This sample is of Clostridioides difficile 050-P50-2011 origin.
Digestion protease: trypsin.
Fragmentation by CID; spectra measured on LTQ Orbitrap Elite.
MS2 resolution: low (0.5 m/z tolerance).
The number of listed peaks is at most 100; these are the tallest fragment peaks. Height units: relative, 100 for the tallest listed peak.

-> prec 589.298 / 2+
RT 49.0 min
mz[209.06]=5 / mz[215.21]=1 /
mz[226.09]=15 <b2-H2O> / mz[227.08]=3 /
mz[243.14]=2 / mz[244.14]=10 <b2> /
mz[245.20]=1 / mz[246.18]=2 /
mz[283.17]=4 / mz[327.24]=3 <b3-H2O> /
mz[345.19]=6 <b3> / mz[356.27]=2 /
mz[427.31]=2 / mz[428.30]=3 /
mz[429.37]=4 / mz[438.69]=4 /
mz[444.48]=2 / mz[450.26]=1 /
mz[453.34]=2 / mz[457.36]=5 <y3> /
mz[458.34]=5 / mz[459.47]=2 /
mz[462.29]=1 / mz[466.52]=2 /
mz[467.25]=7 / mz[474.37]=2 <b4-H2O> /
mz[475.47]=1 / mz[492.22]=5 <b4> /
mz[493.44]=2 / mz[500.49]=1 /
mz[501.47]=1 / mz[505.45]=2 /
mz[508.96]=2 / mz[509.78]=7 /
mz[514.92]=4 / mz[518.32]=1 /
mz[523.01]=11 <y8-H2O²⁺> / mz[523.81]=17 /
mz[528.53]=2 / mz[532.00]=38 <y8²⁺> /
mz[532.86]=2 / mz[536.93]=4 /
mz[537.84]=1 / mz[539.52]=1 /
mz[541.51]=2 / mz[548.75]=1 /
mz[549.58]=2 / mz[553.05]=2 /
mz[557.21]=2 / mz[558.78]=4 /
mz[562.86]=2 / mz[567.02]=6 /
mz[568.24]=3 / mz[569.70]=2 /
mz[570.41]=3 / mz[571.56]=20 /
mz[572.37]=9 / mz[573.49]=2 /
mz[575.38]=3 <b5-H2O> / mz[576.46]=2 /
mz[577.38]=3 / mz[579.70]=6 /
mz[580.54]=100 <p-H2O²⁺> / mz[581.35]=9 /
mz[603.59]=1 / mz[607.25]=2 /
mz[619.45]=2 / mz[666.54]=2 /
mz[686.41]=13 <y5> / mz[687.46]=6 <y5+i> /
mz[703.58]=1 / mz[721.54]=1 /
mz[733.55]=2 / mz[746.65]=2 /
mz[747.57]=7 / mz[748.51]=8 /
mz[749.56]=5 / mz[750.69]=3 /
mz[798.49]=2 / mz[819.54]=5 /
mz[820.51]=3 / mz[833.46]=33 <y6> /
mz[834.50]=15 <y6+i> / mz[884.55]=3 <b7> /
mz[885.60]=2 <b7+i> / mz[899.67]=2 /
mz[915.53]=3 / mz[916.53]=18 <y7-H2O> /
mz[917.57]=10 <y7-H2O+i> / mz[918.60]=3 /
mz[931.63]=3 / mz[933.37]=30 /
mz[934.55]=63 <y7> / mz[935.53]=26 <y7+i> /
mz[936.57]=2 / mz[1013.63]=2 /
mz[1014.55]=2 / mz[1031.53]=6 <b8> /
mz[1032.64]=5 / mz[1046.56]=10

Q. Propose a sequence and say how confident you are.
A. DKTFTQYFK (99%)